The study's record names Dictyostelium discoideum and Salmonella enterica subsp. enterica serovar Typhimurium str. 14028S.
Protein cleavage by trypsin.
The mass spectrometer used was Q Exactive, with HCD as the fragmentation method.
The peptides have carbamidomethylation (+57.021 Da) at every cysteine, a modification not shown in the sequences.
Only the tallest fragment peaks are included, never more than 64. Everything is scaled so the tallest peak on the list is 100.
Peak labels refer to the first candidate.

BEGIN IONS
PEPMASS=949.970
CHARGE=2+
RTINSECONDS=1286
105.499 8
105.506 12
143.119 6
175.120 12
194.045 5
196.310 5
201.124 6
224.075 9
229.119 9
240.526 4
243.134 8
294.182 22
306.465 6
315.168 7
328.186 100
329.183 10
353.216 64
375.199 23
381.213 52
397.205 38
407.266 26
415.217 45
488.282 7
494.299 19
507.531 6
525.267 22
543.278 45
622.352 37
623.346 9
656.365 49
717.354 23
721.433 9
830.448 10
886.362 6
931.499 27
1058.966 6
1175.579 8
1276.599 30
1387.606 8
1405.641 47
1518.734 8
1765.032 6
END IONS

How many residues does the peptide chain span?
It has 17 residues.

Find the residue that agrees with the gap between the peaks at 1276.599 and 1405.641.
A difference of 129.042 is observed; it matches glutamate (E), residue mass 129.043.

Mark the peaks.
  175.120 y1+
  329.183 int TLN
  375.199 y3+
  381.213 b4+
  488.282 y4+
  494.299 b5+
  623.346 b6+
  717.354 y6+
  830.448 y7+
  931.499 y8+
  1276.599 y11+
  1387.606 y12-H2O+
  1405.641 y12+
  1518.734 y13+

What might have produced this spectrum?
[-17.0265]-QVGIIETDETLNDIAER, probability 99%

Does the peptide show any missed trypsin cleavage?
No site was missed.

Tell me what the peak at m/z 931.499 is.
Identity of m/z 931.499: y8+ - the last 8 residues (TLNDIAER), charge 1+.

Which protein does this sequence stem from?
P-type ATPase (DDB_G0267924, Q55FW3, Dictyostelium discoideum), residues 723 to 739.

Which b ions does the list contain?
b4, b5 and b6.